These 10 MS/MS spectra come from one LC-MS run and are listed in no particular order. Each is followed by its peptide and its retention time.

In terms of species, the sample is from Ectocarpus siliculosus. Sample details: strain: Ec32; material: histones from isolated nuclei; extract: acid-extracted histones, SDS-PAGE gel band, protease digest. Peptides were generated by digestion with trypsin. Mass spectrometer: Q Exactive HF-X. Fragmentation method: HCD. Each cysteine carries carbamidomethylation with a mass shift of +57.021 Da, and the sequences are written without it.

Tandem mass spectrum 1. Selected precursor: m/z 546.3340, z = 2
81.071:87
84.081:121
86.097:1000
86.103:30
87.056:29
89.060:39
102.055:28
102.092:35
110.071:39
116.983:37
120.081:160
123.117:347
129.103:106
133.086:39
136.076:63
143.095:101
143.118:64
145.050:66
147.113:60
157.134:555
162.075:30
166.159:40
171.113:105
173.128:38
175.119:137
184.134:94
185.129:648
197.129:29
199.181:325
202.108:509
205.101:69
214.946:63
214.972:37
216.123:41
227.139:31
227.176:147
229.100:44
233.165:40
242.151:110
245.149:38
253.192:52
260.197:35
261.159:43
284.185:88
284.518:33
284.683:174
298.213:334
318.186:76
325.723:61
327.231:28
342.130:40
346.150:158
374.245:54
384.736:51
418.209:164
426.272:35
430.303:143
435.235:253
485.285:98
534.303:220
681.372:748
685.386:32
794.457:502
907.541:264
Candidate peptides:
1) AIIIFVPYR - 0.99
Peak labels:
81.071:87 ?
84.081:121 ?
86.097:1000 imm L/I
86.103:30 ?
87.056:29 ?
89.060:39 ?
102.055:28 ?
102.092:35 ?
110.071:39 ?
116.983:37 ?
120.081:160 imm F
123.117:347 ?
129.103:106 ?
133.086:39 ?
136.076:63 imm Y
143.095:101 ?
143.118:64 ?
145.050:66 ?
147.113:60 ?
157.134:555 a2
162.075:30 ?
166.159:40 ?
171.113:105 ?
173.128:38 ?
175.119:137 y1
184.134:94 ?
185.129:648 b2
197.129:29 int VP
199.181:325 int II-CO
202.108:509 ?
205.101:69 ?
214.946:63 ?
214.972:37 ?
216.123:41 ?
227.139:31 ?
227.176:147 int II
229.100:44 ?
233.165:40 int IF-CO
242.151:110 ?
245.149:38 ?
253.192:52 ?
260.197:35 ?
261.159:43 int IF
284.185:88 ?
284.518:33 ?
284.683:174 ?
298.213:334 b3
318.186:76 ?
325.723:61 ?
327.231:28 ?
342.130:40 ?
346.150:158 ?
374.245:54 int IIF
384.736:51 ?
418.209:164 y3-NH3
426.272:35 ?
430.303:143 ?
435.235:253 y3
485.285:98 ?
534.303:220 y4
681.372:748 y5
685.386:32 ?
794.457:502 y6
907.541:264 y7
RT: 76.3 min

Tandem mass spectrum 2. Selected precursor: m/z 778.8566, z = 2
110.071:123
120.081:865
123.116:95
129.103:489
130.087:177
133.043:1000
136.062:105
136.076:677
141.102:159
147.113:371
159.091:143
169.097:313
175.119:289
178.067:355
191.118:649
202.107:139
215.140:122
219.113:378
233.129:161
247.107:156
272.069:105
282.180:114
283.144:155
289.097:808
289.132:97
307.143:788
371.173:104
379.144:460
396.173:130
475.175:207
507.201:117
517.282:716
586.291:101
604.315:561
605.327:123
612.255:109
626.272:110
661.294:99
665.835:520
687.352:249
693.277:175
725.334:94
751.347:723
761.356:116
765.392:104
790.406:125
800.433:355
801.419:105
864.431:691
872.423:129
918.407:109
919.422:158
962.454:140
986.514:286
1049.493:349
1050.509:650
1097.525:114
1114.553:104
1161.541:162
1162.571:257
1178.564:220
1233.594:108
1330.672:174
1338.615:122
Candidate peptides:
1) AFCQWIM(+15.99)SPICK - 0.99
Peak labels:
110.071:123 ?
120.081:865 imm F
123.116:95 ?
129.103:489 y1-H2O
130.087:177 y1-NH3
133.043:1000 imm C(cam)
136.062:105 ?
136.076:677 ?
141.102:159 ?
147.113:371 y1
159.091:143 imm W
169.097:313 ?
175.119:289 ?
178.067:355 ?
191.118:649 a2
202.107:139 ?
215.140:122 ?
219.113:378 b2
233.129:161 ?
247.107:156 ?
272.069:105 ?
282.180:114 ?
283.144:155 ?
289.097:808 int CQ
289.132:97 y2-H2O
307.143:788 y2
371.173:104 int PIC
379.144:460 b3
396.173:130 ?
475.175:207 int CQW
507.201:117 b4
517.282:716 y4
586.291:101 ?
604.315:561 y5
605.327:123 ?
612.255:109 ?
626.272:110 ?
661.294:99 y10-NH3²⁺
665.835:520 ?
687.352:249 y6-CH4SO
693.277:175 b5
725.334:94 ?
751.347:723 y6
761.356:116 ?
765.392:104 ?
790.406:125 ?
800.433:355 y7-CH4SO
801.419:105 ?
864.431:691 y7
872.423:129 ?
918.407:109 ?
919.422:158 ?
962.454:140 ?
986.514:286 y8-CH4SO
1049.493:349 ?
1050.509:650 y8
1097.525:114 ?
1114.553:104 ?
1161.541:162 y9-NH3
1162.571:257 ?
1178.564:220 y9
1233.594:108 ?
1330.672:174 ?
1338.615:122 y10
RT: 67.0 min

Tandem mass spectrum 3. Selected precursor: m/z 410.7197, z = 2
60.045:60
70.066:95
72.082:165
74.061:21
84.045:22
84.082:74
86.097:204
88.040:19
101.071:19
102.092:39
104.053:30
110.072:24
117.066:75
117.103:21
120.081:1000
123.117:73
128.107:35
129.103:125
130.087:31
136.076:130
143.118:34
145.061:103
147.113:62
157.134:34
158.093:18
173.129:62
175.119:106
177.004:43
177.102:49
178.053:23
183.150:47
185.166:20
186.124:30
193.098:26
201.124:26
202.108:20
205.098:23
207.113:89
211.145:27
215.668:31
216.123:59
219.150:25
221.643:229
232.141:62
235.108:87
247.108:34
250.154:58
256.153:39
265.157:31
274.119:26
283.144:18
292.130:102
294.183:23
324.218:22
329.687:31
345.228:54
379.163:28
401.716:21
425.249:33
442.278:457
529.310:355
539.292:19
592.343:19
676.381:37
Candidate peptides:
1) SGFSPIGR - 0.99
Peak labels:
60.045:60 a1
70.066:95 imm P
72.082:165 ?
74.061:21 ?
84.045:22 ?
84.082:74 ?
86.097:204 imm L/I
88.040:19 ?
101.071:19 ?
102.092:39 ?
104.053:30 ?
110.072:24 ?
117.066:75 a2
117.103:21 ?
120.081:1000 imm F
123.117:73 ?
128.107:35 ?
129.103:125 ?
130.087:31 ?
136.076:130 ?
143.118:34 ?
145.061:103 b2
147.113:62 ?
157.134:34 ?
158.093:18 y1-NH3
173.129:62 ?
175.119:106 y1
177.004:43 ?
177.102:49 int GF-CO
178.053:23 ?
183.150:47 int PI-CO
185.166:20 ?
186.124:30 ?
193.098:26 ?
201.124:26 ?
202.108:20 ?
205.098:23 int GF
207.113:89 int FS-CO
211.145:27 int PI
215.668:31 ?
216.123:59 ?
219.150:25 ?
221.643:229 y4²⁺
232.141:62 y2
235.108:87 int FS
247.108:34 ?
250.154:58 ?
256.153:39 y5-H2O²⁺
265.157:31 y5²⁺
274.119:26 b3-H2O
283.144:18 ?
292.130:102 b3
294.183:23 ?
324.218:22 ?
329.687:31 y6-H2O²⁺
345.228:54 y3
379.163:28 b4
401.716:21 parent-H2O²⁺
425.249:33 y4-NH3
442.278:457 y4
529.310:355 y5
539.292:19 ?
592.343:19 ?
676.381:37 y6
RT: 38.5 min

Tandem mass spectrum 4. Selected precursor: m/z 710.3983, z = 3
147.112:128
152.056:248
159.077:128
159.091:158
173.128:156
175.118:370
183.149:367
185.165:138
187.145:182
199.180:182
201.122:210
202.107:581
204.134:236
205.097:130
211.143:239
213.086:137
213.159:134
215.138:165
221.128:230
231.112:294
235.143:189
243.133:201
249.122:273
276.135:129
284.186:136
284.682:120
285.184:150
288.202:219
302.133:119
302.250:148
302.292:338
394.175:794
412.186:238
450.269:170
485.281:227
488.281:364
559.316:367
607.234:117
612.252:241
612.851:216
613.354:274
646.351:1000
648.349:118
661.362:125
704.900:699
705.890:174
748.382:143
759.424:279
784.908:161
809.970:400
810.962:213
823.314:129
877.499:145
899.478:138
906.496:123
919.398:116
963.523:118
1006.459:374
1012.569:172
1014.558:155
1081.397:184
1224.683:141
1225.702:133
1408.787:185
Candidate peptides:
1) FTYVPLPSPLHSLAGVFVGK - 0.99
Peak labels:
147.112:128 y1
152.056:248 ?
159.077:128 ?
159.091:158 ?
173.128:156 ?
175.118:370 ?
183.149:367 ?
185.165:138 ?
187.145:182 ?
199.180:182 ?
201.122:210 ?
202.107:581 ?
204.134:236 y2
205.097:130 ?
211.143:239 ?
213.086:137 ?
213.159:134 ?
215.138:165 ?
221.128:230 a2
231.112:294 b2-H2O
235.143:189 ?
243.133:201 ?
249.122:273 b2
276.135:129 ?
284.186:136 ?
284.682:120 ?
285.184:150 ?
288.202:219 ?
302.133:119 ?
302.250:148 ?
302.292:338 ?
394.175:794 b3-H2O
412.186:238 b3
450.269:170 y4
485.281:227 ?
488.281:364 ?
559.316:367 ?
607.234:117 ?
612.252:241 ?
612.851:216 y12²⁺
613.354:274 y12²⁺ iso1
646.351:1000 ?
648.349:118 ?
661.362:125 ?
704.900:699 y14²⁺
705.890:174 ?
748.382:143 ?
759.424:279 ?
784.908:161 ?
809.970:400 y16²⁺
810.962:213 ?
823.314:129 ?
877.499:145 y9
899.478:138 ?
906.496:123 ?
919.398:116 ?
963.523:118 b18²⁺
1006.459:374 ?
1012.569:172 ?
1014.558:155 y10
1081.397:184 ?
1224.683:141 y12
1225.702:133 ?
1408.787:185 y14
RT: 89.9 min

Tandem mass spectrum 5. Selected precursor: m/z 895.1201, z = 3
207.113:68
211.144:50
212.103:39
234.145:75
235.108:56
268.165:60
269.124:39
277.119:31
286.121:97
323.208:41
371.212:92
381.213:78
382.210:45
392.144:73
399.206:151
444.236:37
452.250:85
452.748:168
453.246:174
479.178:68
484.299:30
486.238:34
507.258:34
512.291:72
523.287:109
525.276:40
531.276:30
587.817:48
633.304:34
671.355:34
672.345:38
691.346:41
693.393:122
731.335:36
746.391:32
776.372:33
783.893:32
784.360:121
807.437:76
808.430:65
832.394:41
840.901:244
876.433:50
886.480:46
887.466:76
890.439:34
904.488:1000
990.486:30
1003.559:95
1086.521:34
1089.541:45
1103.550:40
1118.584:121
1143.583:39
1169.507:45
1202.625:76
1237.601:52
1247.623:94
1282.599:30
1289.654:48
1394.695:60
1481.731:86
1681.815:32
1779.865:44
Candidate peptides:
1) LPGMLSFKDNVSFEDVPNGLAAFSK - 0.99
Peak labels:
207.113:68 int SF-CO
211.144:50 b2
212.103:39 int PN
234.145:75 y2
235.108:56 int SF
268.165:60 b3
269.124:39 int PNG
277.119:31 int FE
286.121:97 int PGM
323.208:41 ?
371.212:92 a4
381.213:78 y3
382.210:45 int PNGL
392.144:73 int FED
399.206:151 b4
444.236:37 y9-NH3²⁺
452.250:85 y4
452.748:168 y9²⁺
453.246:174 int PNGLA
479.178:68 int SFED
484.299:30 ?
486.238:34 int PGMLS
507.258:34 ?
512.291:72 b5
523.287:109 y5
525.276:40 ?
531.276:30 ?
587.817:48 ?
633.304:34 int PGMLSF
671.355:34 ?
672.345:38 ?
691.346:41 ?
693.393:122 y7
731.335:36 ?
746.391:32 b7
776.372:33 ?
783.893:32 ?
784.360:121 ?
807.437:76 y8
808.430:65 ?
832.394:41 b15-NH3²⁺
840.901:244 b15²⁺
876.433:50 ?
886.480:46 y9-H2O
887.466:76 y9-NH3
890.439:34 b16²⁺
904.488:1000 y9
990.486:30 ?
1003.559:95 y10
1086.521:34 ?
1089.541:45 ?
1103.550:40 b10
1118.584:121 y11
1143.583:39 ?
1169.507:45 ?
1202.625:76 b11
1237.601:52 ?
1247.623:94 y12
1282.599:30 ?
1289.654:48 b12
1394.695:60 y13
1481.731:86 y14
1681.815:32 ?
1779.865:44 b16
RT: 88.1 min

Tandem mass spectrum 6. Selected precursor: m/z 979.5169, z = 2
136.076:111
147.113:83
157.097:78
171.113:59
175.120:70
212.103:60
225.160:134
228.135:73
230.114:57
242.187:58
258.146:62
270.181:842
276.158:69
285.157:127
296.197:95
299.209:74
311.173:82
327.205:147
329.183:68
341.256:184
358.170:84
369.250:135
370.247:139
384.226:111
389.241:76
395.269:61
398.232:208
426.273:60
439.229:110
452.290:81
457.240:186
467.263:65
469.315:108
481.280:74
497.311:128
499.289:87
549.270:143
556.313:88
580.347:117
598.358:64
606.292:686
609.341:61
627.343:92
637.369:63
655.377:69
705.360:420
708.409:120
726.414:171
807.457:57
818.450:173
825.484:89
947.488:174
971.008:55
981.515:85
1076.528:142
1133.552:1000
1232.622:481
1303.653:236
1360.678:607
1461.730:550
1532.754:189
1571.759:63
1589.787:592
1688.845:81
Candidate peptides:
1) VGIVGATGAVGEEIVGCLEK - 0.99
Peak labels:
136.076:111 ?
147.113:83 y1
157.097:78 b2
171.113:59 int GI
175.120:70 ?
212.103:60 int GAT-H2O
225.160:134 ?
228.135:73 int VGA
230.114:57 int GAT
242.187:58 a3
258.146:62 y2-H2O
270.181:842 b3
276.158:69 y2
285.157:127 int GAVG
296.197:95 ?
299.209:74 ?
311.173:82 ?
327.205:147 int GIVG
329.183:68 int VGAT
341.256:184 a4
358.170:84 ?
369.250:135 b4
370.247:139 ?
384.226:111 ?
389.241:76 y3
395.269:61 ?
398.232:208 ?
426.273:60 b5
439.229:110 ?
452.290:81 ?
457.240:186 ?
467.263:65 ?
469.315:108 a6
481.280:74 ?
497.311:128 b6
499.289:87 ?
549.270:143 y4
556.313:88 ?
580.347:117 b7-H2O
598.358:64 b7
606.292:686 y5
609.341:61 ?
627.343:92 ?
637.369:63 b8-H2O
655.377:69 b8
705.360:420 y6
708.409:120 b9-H2O
726.414:171 b9
807.457:57 ?
818.450:173 y7
825.484:89 b10
947.488:174 y8
971.008:55 parent-NH3²⁺
981.515:85 ?
1076.528:142 y9
1133.552:1000 y10
1232.622:481 y11
1303.653:236 y12
1360.678:607 y13
1461.730:550 y14
1532.754:189 y15
1571.759:63 y16-H2O
1589.787:592 y16
1688.845:81 y17
RT: 82.7 min

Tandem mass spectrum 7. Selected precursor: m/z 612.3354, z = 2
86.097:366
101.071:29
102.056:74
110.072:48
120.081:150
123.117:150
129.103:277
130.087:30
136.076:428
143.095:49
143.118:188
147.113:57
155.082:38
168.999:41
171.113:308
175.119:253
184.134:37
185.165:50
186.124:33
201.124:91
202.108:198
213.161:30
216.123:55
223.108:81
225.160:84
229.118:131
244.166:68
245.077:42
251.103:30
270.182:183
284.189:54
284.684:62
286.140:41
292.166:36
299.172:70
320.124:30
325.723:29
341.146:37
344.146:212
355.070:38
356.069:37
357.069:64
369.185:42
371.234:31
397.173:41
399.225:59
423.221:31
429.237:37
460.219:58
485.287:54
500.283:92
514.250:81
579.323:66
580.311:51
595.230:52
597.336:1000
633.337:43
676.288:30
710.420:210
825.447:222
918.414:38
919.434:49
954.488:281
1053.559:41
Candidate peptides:
1) GLVEDIPPLDR - 0.99
Peak labels:
86.097:366 imm L/I
101.071:29 ?
102.056:74 imm E
110.072:48 ?
120.081:150 ?
123.117:150 ?
129.103:277 ?
130.087:30 ?
136.076:428 ?
143.095:49 ?
143.118:188 a2
147.113:57 ?
155.082:38 ?
168.999:41 ?
171.113:308 b2
175.119:253 y1
184.134:37 ?
185.165:50 int LV-CO
186.124:33 ?
201.124:91 int VE-CO
202.108:198 ?
213.161:30 int LV
216.123:55 ?
223.108:81 ?
225.160:84 ?
229.118:131 int VE
244.166:68 ?
245.077:42 int ED
251.103:30 ?
270.182:183 b3
284.189:54 ?
284.684:62 ?
286.140:41 ?
292.166:36 ?
299.172:70 y5²⁺
320.124:30 ?
325.723:29 ?
341.146:37 ?
344.146:212 int VED
355.070:38 ?
356.069:37 ?
357.069:64 ?
369.185:42 ?
371.234:31 ?
397.173:41 ?
399.225:59 b4
423.221:31 int DIPP
429.237:37 ?
460.219:58 ?
485.287:54 ?
500.283:92 y4
514.250:81 b5
579.323:66 y5-H2O
580.311:51 y5-NH3
595.230:52 ?
597.336:1000 y5
633.337:43 ?
676.288:30 ?
710.420:210 y6
825.447:222 y7
918.414:38 ?
919.434:49 ?
954.488:281 y8
1053.559:41 y9
RT: 66.1 min

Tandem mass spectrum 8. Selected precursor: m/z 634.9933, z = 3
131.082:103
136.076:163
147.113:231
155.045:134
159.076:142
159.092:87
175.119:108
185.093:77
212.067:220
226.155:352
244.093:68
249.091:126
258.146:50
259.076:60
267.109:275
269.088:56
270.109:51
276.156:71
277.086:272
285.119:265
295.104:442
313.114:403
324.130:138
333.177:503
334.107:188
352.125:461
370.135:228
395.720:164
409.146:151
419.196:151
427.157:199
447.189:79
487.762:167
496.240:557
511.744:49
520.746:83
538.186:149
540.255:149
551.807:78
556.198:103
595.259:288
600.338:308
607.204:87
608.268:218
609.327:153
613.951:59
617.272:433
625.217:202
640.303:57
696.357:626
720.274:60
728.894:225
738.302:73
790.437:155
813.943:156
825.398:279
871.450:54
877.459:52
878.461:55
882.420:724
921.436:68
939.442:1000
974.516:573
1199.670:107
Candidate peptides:
1) M(+15.99)EGIWAPKPSPGPHLNR - 0.99
Peak labels:
131.082:103 ?
136.076:163 ?
147.113:231 ?
155.045:134 ?
159.076:142 ?
159.092:87 imm W
175.119:108 y1
185.093:77 ?
212.067:220 ?
226.155:352 ?
244.093:68 ?
249.091:126 a2
258.146:50 ?
259.076:60 b2-H2O
267.109:275 ?
269.088:56 ?
270.109:51 b3-CH4SO
276.156:71 ?
277.086:272 b2
285.119:265 ?
295.104:442 ?
313.114:403 ?
324.130:138 ?
333.177:503 ?
334.107:188 b3
352.125:461 ?
370.135:228 ?
395.720:164 y7²⁺
409.146:151 ?
419.196:151 a4
427.157:199 ?
447.189:79 b4
487.762:167 y9²⁺
496.240:557 ?
511.744:49 ?
520.746:83 ?
538.186:149 ?
540.255:149 ?
551.807:78 y10²⁺
556.198:103 ?
595.259:288 ?
600.338:308 y11²⁺
607.204:87 ?
608.268:218 ?
609.327:153 ?
613.951:59 ?
617.272:433 ?
625.217:202 ?
640.303:57 ?
696.357:626 ?
720.274:60 ?
728.894:225 y13²⁺
738.302:73 ?
790.437:155 y7
813.943:156 y15²⁺
825.398:279 ?
871.450:54 ?
877.459:52 y8
878.461:55 y16²⁺
882.420:724 ?
921.436:68 ?
939.442:1000 ?
974.516:573 y9
1199.670:107 y11
RT: 41.0 min

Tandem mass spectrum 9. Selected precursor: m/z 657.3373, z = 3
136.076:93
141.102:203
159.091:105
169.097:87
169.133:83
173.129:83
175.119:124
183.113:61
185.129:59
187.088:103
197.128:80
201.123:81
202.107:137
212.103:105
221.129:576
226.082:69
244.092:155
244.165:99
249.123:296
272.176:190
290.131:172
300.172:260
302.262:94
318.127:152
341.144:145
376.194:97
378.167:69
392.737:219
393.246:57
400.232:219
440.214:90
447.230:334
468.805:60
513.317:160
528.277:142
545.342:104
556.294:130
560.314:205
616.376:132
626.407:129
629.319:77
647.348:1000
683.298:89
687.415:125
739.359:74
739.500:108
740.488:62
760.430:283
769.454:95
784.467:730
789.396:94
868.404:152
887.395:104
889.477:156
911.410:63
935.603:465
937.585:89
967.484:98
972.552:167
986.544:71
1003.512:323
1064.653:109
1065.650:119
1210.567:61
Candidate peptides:
1) IWLDPNEVNEISLANSR - 0.99
Peak labels:
136.076:93 ?
141.102:203 ?
159.091:105 imm W
169.097:87 ?
169.133:83 ?
173.129:83 ?
175.119:124 y1
183.113:61 ?
185.129:59 ?
187.088:103 ?
197.128:80 ?
201.123:81 ?
202.107:137 ?
212.103:105 ?
221.129:576 ?
226.082:69 ?
244.092:155 ?
244.165:99 ?
249.123:296 ?
272.176:190 a2
290.131:172 ?
300.172:260 b2
302.262:94 ?
318.127:152 ?
341.144:145 int PNE
376.194:97 y3
378.167:69 ?
392.737:219 ?
393.246:57 ?
400.232:219 ?
440.214:90 int LDPN
447.230:334 y4
468.805:60 ?
513.317:160 ?
528.277:142 b4
545.342:104 ?
556.294:130 ?
560.314:205 y5
616.376:132 ?
626.407:129 ?
629.319:77 ?
647.348:1000 y6
683.298:89 int PNEVNE
687.415:125 ?
739.359:74 ?
739.500:108 ?
740.488:62 ?
760.430:283 y7
769.454:95 ?
784.467:730 ?
789.396:94 ?
868.404:152 b7
887.395:104 ?
889.477:156 y8
911.410:63 ?
935.603:465 ?
937.585:89 ?
967.484:98 b8
972.552:167 ?
986.544:71 ?
1003.512:323 y9
1064.653:109 ?
1065.650:119 ?
1210.567:61 b10
Likely co-fragmented peptide: TFEPVLLLGPAR [z=2] - b2 249.123, b3 378.167, y4 400.232, y5 513.317, y9 935.603
RT: 81.7 min

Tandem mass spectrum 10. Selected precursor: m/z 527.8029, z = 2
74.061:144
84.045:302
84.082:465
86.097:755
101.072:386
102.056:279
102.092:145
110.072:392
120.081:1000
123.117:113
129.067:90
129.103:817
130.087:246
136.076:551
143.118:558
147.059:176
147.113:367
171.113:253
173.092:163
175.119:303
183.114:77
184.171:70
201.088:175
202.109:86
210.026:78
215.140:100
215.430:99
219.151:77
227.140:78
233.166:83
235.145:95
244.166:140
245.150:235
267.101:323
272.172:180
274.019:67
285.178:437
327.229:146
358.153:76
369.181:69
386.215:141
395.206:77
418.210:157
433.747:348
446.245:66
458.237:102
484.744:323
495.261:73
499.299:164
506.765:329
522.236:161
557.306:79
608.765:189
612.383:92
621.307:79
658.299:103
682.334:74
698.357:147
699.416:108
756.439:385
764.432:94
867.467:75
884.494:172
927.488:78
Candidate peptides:
1) AVQGSILNPR - 0.99
Peak labels:
74.061:144 ?
84.045:302 imm Q-NH3
84.082:465 ?
86.097:755 imm L/I
101.072:386 imm Q
102.056:279 ?
102.092:145 ?
110.072:392 ?
120.081:1000 ?
123.117:113 ?
129.067:90 ?
129.103:817 ?
130.087:246 ?
136.076:551 ?
143.118:558 a2
147.059:176 ?
147.113:367 ?
171.113:253 b2
173.092:163 ?
175.119:303 y1
183.114:77 ?
184.171:70 ?
201.088:175 ?
202.109:86 ?
210.026:78 ?
215.140:100 ?
215.430:99 ?
219.151:77 ?
227.140:78 ?
233.166:83 ?
235.145:95 ?
244.166:140 ?
245.150:235 ?
267.101:323 ?
272.172:180 y2
274.019:67 ?
285.178:437 ?
327.229:146 ?
358.153:76 ?
369.181:69 ?
386.215:141 y3
395.206:77 ?
418.210:157 ?
433.747:348 y8-H2O²⁺
446.245:66 ?
458.237:102 ?
484.744:323 ?
495.261:73 ?
499.299:164 y4
506.765:329 ?
522.236:161 ?
557.306:79 ?
608.765:189 ?
612.383:92 y5
621.307:79 ?
658.299:103 ?
682.334:74 ?
698.357:147 ?
699.416:108 y6
756.439:385 y7
764.432:94 ?
867.467:75 y8-NH3
884.494:172 y8
927.488:78 ?
RT: 38.2 min